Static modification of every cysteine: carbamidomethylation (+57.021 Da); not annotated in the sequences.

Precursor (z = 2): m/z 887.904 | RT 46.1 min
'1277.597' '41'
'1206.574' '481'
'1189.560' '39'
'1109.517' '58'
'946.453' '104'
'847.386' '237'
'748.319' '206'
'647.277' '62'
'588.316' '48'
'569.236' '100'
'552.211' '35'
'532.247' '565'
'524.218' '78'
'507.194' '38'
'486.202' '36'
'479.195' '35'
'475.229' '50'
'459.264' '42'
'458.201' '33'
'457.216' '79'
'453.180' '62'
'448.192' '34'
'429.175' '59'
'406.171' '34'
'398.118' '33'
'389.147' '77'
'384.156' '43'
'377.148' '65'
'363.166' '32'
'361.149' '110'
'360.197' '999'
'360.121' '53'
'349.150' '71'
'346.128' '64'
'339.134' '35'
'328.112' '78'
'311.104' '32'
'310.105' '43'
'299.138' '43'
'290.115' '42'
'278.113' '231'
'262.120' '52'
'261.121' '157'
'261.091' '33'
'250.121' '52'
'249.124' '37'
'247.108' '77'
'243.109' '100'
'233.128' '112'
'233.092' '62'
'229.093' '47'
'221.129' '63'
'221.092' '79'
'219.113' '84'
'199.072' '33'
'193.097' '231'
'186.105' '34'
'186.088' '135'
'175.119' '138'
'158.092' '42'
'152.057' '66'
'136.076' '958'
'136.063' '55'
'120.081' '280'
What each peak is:
y1: 175.119
y3: 360.197
y4: 475.229
y5: 532.247
y6: 647.277
y7: 748.319
y8: 847.386
y9: 946.453
y10: 1109.517
y11: 1206.574
y12: 1277.597
b2: 221.092
b3: 384.156
b5: 569.236
y1-NH3: 158.092
y4-H2O: 457.216
y4-NH3: 458.201
y11-NH3: 1189.560
b5-NH3: 552.211
a2: 193.097
int NA: 186.088
int PY-CO: 233.128
int YN-CO: 250.121
int PY: 261.121
int YN: 278.113
int YNA: 349.150
Imm-Y: 136.076
Proposed peptide: GYYNAPYVVTDGN[+0.9840]GQR
Certainty: confident
Modified residues: deamidation on N13
Chemical formula: C78H111N21O27
Calculated monoisotopic mass: 1773.7958 Da
Explained intensity: 71%
Cleavages seen: 13 of 15
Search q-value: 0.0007
Source protein: Prohibitin domain-containing protein (PROFUN_01106, A0A2P6NCC2)
Order taken from the database: G1-Y2, G14-Q15

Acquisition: Enzyme: trypsin. The experiment used Q Exactive HF as its mass spectrometer.